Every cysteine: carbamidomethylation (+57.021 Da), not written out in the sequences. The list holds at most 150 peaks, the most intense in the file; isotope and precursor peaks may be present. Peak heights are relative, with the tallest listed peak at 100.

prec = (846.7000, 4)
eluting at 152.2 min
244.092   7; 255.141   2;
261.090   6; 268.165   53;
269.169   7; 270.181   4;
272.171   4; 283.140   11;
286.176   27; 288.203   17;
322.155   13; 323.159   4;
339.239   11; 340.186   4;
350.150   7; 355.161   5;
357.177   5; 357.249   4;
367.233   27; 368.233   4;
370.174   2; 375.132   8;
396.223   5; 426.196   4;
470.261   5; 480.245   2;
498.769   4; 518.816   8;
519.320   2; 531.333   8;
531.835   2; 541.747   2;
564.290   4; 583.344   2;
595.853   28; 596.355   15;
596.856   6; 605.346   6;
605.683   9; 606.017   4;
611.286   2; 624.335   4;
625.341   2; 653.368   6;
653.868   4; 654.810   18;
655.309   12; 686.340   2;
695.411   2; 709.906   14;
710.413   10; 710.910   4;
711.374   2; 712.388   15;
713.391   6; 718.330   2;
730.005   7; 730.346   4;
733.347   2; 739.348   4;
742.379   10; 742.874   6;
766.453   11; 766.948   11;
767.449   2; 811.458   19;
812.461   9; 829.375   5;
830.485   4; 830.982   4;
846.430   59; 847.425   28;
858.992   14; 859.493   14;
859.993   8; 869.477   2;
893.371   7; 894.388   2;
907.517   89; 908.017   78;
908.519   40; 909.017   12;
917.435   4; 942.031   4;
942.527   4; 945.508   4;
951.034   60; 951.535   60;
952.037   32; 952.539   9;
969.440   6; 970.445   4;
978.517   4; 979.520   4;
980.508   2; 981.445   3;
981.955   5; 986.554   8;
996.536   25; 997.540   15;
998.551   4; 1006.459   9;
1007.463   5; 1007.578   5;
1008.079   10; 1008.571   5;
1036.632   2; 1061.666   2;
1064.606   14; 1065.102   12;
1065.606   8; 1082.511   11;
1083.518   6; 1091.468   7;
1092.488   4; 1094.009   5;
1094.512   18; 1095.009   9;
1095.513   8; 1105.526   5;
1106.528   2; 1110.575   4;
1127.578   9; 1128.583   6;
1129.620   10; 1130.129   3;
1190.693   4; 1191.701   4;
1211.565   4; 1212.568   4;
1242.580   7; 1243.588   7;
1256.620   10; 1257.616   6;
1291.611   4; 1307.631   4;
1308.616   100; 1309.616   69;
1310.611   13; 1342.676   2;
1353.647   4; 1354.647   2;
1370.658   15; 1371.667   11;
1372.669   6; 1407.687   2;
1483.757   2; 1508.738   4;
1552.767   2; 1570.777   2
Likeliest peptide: [+42.0106]-KIGELEVGQMENISPGQIIDEPIRPVNIPR (doubtful, 35%) or something unlisted (leaning, 65%)
Observed mass: 3382.771 Da
Ion assignments: 244.092 int EN, 255.141 y2-NH3, 261.090 int ME, 272.171 y2, 283.140 int PGQ, 340.186 int EPI, 357.177 int ENI, 370.174 int SPGQ, 375.132 int MEN, 396.223 int PGQI, 470.261 b4, 498.769 b9²⁺, 531.333 y9²⁺, 531.835 y9²⁺+i, 564.290 b10²⁺, 583.344 b5, 595.853 y10²⁺, 596.355 y10²⁺+i, 596.856 y10²⁺+2i, 605.346 y16³⁺, 605.683 y16³⁺+i, 606.017 y16³⁺+2i, 624.335 int PGQIID, 625.341 int PGQIID+i, 653.368 y11²⁺, 653.868 y11²⁺+i, 695.411 y6, 709.906 y12²⁺, 710.413 y12²⁺+i, 710.910 y12²⁺+2i, 712.388 b6, 713.391 b6+i, 742.379 b13²⁺, 742.874 b13²⁺+i, 766.453 y13²⁺, 766.948 y13²⁺+i, 767.449 y13²⁺+2i, 811.458 b7, 812.461 b7+i, 830.485 y14²⁺, 830.982 y14²⁺+i, 858.992 y15²⁺, 859.493 y15²⁺+i, 859.993 y15²⁺+2i, 907.517 y16²⁺, 908.017 y16²⁺+i, 908.519 y16²⁺+2i, 909.017 y16²⁺+3i, 942.031 y17-H2O²⁺, 942.527 y17-H2O²⁺+i, 951.034 y17²⁺, 951.535 y17²⁺+i, 952.037 y17²⁺+2i, 952.539 y17²⁺+3i, 978.517 b9-H2O, 979.520 b9-NH3, 996.536 b9, 997.540 b9+i, 998.551 b9+2i, 1007.578 y18²⁺, 1008.079 y18²⁺+i, 1061.666 y9, 1064.606 y19²⁺, 1065.102 y19²⁺+i, 1065.606 y19²⁺+2i, 1127.578 b10, 1128.583 b10+i, 1190.693 y10, 1191.701 y10+i, 1256.620 b11, 1257.616 b11+i, 1342.676 a12, 1353.647 b12-NH3, 1354.647 b12-NH3+i, 1370.658 b12, 1371.667 b12+i, 1372.669 b12+2i, 1483.757 b13, 1552.767 b14-H2O, 1570.777 b14

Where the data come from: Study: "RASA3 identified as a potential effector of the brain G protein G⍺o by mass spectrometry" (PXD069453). The biological material was derived from Mus musculus. Peptides were produced with trypsin as the protease. Mass spectrometer used: Q Exactive Plus.